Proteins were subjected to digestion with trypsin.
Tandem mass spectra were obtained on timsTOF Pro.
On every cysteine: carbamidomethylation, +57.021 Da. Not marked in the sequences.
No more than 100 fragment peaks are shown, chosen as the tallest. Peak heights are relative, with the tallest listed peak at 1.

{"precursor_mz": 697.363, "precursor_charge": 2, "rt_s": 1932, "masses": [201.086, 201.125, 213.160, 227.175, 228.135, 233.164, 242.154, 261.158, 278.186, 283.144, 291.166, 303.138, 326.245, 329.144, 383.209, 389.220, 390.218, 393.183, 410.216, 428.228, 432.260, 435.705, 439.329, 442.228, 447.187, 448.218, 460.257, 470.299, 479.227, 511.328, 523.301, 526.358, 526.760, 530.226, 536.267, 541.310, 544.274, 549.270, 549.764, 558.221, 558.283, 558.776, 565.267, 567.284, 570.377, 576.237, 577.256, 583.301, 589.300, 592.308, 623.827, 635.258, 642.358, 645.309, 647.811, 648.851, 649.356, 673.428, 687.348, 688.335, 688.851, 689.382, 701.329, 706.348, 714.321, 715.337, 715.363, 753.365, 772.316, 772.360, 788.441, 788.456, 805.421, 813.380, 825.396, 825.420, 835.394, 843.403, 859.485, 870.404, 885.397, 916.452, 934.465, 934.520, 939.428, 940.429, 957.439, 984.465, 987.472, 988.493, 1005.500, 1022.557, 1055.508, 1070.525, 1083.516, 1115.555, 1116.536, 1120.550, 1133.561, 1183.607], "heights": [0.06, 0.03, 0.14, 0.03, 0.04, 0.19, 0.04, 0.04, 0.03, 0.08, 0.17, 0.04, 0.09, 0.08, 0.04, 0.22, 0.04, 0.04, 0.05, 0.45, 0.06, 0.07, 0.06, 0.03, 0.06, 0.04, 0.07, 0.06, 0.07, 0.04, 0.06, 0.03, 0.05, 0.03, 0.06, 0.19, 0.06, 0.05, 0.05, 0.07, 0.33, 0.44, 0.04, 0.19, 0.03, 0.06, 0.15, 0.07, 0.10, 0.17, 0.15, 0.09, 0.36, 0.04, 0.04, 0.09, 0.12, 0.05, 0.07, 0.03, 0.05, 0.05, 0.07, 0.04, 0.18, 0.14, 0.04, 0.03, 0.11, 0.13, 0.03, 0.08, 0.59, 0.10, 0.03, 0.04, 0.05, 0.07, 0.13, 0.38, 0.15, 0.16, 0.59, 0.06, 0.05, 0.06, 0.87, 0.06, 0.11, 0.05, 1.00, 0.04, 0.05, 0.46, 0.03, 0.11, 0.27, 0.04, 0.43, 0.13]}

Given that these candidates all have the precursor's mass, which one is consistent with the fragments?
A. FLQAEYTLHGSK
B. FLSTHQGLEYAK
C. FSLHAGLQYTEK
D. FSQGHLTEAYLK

Option A. Matching b and y ions: 14 for A, 4 for B, 1 for C and 1 for D.

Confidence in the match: 99%
Peaks accounted for: 201.086 -> internal AE; 233.164 -> a2; 261.158 -> b2; 291.166 -> y3; 329.144 -> internal QAE; 389.220 -> b3; 410.216 -> y4-H2O; 428.228 -> y4; 432.260 -> a4; 442.228 -> internal LQAE; 460.257 -> b4; 523.301 -> y5-H2O; 541.310 -> y5; 558.283 -> y10-H2O 2+; 558.776 -> y10-NH3 2+; 567.284 -> y10 2+; 589.300 -> b5; 623.827 -> y11 2+; 642.358 -> y6; 688.851 -> p-NH3 2+; 805.421 -> y7; 835.394 -> b7-H2O; 916.452 -> y8-H2O; 934.465 -> y8; 1005.500 -> y9; 1115.555 -> y10-H2O; 1116.536 -> y10-NH3; 1133.561 -> y10